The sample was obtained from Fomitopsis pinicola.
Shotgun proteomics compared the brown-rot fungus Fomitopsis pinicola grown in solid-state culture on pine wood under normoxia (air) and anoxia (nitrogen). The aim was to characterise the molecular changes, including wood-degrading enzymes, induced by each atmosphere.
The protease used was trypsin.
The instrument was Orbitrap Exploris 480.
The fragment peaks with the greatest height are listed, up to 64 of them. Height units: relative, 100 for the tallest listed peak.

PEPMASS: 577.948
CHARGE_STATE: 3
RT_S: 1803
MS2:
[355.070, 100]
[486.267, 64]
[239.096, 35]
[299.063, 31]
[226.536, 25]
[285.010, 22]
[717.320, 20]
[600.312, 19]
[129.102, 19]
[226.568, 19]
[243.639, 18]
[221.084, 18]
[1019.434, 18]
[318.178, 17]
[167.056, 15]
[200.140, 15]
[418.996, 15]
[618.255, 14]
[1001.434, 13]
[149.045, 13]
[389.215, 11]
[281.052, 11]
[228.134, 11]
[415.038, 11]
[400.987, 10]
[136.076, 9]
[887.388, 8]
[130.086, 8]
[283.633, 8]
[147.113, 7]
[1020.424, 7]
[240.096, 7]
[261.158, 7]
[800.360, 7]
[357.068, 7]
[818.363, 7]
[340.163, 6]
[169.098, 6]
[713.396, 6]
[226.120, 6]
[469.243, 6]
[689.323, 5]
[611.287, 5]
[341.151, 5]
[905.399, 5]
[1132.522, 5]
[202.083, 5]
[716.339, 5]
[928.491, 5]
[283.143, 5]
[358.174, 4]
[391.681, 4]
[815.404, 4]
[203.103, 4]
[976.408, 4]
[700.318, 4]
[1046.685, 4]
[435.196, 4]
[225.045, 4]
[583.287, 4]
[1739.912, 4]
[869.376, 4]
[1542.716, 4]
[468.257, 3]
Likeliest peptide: TTYHDVTSNLNPAGNK
Reliability: almost certain, 99%
Mods: none
Molecular formula: C73H114N22O27
Matched intensity: 41%
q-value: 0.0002
Source protein: Dienelactone hydrolase domain-containing protein (FOMPIDRAFT_154233, S8FST8)
Location: 5-20
Residues the ladder does not order: Y3-D5
Fragment annotation: 147.11: y1, 261.16: y2, 318.18: y3, 389.22: y4, 486.27: y5, 243.64: y5(2+), 600.31: y6, 713.40: y7, 203.10: b2, 618.26: b5, 717.32: b6, 818.36: b7, 905.40: b8, 1019.43: b9, 1132.52: b10, 129.10: y1-18, 130.09: y1-17, 469.24: y5-17, 583.29: y6-17, 800.36: b7-18, 887.39: b8-18, 1001.43: b9-18, 689.32: a6, 226.12: internal-PAG, 283.14: internal-NPA, 340.16: internal-NPAG, 136.08: Imm-Y